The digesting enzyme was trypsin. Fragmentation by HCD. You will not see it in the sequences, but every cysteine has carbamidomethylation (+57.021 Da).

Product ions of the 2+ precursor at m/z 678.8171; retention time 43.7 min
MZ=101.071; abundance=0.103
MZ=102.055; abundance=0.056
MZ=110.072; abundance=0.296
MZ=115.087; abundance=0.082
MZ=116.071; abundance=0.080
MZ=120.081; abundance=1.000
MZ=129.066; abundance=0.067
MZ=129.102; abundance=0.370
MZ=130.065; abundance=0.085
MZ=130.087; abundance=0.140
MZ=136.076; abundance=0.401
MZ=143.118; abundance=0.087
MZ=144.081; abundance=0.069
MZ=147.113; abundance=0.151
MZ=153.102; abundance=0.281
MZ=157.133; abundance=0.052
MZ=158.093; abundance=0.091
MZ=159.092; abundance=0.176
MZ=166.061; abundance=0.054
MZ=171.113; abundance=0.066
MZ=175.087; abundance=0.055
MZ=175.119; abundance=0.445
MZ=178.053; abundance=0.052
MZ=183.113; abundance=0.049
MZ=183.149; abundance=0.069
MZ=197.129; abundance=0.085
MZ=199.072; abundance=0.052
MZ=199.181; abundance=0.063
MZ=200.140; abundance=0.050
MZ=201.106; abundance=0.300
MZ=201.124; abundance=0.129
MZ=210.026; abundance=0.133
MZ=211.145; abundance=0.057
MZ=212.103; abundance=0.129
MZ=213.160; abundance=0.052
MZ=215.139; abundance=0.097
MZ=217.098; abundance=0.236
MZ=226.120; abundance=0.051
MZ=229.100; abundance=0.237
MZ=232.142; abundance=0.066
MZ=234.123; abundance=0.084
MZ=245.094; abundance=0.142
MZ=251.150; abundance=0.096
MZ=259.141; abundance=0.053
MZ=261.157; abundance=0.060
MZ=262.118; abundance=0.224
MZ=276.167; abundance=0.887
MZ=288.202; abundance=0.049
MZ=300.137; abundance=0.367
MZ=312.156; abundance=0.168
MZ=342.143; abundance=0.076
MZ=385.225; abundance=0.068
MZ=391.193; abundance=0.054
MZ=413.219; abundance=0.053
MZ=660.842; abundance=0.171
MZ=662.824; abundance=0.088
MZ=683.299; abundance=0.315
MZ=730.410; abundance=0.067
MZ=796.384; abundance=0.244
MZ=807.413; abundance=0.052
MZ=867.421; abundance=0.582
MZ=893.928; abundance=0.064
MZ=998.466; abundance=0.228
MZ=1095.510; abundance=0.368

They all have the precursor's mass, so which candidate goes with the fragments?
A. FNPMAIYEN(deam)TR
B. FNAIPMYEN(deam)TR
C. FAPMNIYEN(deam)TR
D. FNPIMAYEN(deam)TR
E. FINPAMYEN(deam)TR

Choose A, FNPMAIYEN(deam)TR.

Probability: 0.99
Peak labels: 175.119 y1 | 276.167 y2 | 391.193 y3 | 683.299 y5 | 796.384 y6 | 867.421 y7 | 998.466 y8 | 1095.510 y9 | 262.118 b2 | 158.093 y1-17 | 259.141 y2-17 | 245.094 b2-17 | 342.143 b3-17 | 234.123 a2 | 201.106 int(PM-28) | 212.103 int(NP) | 229.100 int(PM) | 300.137 int(PMA) | 413.219 int(PMAI) | 102.055 Imm-E | 120.081 Imm-F | 136.076 Imm-Y